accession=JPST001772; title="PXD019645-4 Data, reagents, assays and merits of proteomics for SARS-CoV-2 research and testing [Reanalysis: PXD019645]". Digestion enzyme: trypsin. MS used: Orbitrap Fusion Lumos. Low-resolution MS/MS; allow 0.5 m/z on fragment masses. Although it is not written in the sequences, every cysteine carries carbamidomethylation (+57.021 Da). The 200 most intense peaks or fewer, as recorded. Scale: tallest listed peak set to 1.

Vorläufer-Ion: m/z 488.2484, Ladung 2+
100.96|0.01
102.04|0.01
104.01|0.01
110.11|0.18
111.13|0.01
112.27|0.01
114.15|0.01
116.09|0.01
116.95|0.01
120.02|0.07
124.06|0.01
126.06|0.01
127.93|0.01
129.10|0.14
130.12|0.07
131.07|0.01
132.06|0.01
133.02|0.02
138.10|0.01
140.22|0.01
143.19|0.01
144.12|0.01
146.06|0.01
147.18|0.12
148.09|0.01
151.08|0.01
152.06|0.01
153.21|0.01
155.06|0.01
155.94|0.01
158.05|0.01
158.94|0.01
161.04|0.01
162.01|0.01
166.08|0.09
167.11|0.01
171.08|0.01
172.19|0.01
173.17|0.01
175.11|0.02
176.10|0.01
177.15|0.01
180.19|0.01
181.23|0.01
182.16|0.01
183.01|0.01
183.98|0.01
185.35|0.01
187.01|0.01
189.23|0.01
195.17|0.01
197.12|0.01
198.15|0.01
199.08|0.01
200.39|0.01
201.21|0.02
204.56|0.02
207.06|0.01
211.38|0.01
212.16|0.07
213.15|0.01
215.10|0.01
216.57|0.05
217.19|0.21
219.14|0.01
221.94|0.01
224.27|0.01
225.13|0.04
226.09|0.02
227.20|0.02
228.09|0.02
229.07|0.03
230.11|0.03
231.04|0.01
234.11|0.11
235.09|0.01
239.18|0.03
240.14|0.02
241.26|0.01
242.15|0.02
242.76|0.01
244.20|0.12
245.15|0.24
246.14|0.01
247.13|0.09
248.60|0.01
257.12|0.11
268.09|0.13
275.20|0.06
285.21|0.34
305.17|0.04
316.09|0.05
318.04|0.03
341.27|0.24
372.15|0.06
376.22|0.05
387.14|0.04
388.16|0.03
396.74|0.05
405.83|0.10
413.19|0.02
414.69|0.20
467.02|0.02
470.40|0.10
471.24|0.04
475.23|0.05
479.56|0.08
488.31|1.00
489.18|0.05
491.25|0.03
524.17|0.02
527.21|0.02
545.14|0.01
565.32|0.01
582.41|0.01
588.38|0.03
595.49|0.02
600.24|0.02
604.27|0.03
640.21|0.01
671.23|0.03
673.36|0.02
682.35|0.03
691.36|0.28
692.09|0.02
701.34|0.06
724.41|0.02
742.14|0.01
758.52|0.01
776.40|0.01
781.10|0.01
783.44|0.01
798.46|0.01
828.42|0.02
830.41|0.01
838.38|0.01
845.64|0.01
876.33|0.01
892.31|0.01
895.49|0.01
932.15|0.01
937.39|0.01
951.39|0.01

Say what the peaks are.
110.11: imm. H
129.10: y1-H2O+
147.18: y1+
234.11: y2+
257.12: a2+
285.21: b2+
305.17: y3+
372.15: b3+
376.22: y4+
405.83: y8-H2O++
414.69: y8++
479.56: p-H2O++
491.25: y5+
600.24: b5+
604.27: y6+
671.23: b6+
673.36: y7-H2O+
691.36: y7+
724.41: b7-H2O+
828.42: y8+

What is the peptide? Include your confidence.
FHSLDAASK, very strong, 99%

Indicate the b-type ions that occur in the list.
b2, b3, b5 and b6.